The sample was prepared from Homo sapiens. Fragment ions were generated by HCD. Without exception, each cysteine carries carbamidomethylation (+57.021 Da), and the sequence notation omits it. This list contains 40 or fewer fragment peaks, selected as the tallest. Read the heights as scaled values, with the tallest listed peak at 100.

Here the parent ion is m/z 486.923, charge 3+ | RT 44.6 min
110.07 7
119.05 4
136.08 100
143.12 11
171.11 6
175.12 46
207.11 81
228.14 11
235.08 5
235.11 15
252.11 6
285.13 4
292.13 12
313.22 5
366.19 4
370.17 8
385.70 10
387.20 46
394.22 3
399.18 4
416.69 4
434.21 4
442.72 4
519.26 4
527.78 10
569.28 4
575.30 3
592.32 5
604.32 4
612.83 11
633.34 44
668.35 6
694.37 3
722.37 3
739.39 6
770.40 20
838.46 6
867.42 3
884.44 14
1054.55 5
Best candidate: AYGLGLNHFVPDR
Confidence: secure, 99%
Modifications: none
Molecular formula: C67H99N19O18
Bond coverage: 9 of 12
Source protein: Retinoid isomerohydrolase (RPE65, Q16518)
Protein's organism: Homo sapiens
Residues whose order the peaks leave open: G5-L6, F9-V10, P11-D12
Annotated peaks:
| m/z | ion |
|---|---|
| 175.12 | y1 |
| 387.20 | y3 |
| 633.34 | y5 |
| 770.40 | y6 |
| 385.70 | y6^2+ |
| 884.44 | y7 |
| 442.72 | y7^2+ |
| 1054.55 | y9 |
| 527.78 | y9^2+ |
| 612.83 | y11^2+ |
| 694.37 | y12^2+ |
| 235.11 | b2 |
| 292.13 | b3 |
| 370.17 | y3-NH3 |
| 867.42 | y7-NH3 |
| 434.21 | y7-NH3^2+ |
| 519.26 | y9-NH3^2+ |
| 604.32 | y11-NH3^2+ |
| 207.11 | a2 |
| 143.12 | internal GL-CO |
| 171.11 | internal GL |
| 228.14 | internal LN |
| 252.11 | internal NH |
| 399.18 | internal NHF |
| 110.07 | immonium H |
| 136.08 | immonium Y |